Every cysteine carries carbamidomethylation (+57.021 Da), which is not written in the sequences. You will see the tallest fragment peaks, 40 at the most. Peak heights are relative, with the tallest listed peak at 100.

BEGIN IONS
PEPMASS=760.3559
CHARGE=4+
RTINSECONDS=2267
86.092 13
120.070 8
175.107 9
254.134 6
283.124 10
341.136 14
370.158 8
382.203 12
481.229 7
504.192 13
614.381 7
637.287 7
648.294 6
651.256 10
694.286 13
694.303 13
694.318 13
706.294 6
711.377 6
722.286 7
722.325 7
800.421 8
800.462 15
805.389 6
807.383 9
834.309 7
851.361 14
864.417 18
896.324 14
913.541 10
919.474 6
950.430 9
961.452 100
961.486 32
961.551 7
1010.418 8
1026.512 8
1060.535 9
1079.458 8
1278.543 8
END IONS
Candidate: PENYFAEVEQAAFTPANVVPGIGYSPDR
Confidence: 90%
Molecular formula: C138H200N34O44
Share of listed intensity explained: 26%
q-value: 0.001
Source protein: Catalase (katA, Q9ZKX5)
Protein positions: 303-330
Organism: Helicobacter pylori
Observed mass: 3037.394 Da
Peptide ends: one end was not made by the enzyme
Interpreted peaks: {"y9": 961.486, "y8": 864.417, "b7": 851.361, "y6": 694.318, "y10": 1060.535, "b8": 950.430, "b9": 1079.458, "b11": 1278.543, "b6": 722.325, "y5": 637.287}

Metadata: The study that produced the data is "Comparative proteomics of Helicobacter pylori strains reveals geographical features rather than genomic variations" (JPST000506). Sample details: organism: Helicobacter pylori. The protein sample was treated with trypsin for digestion.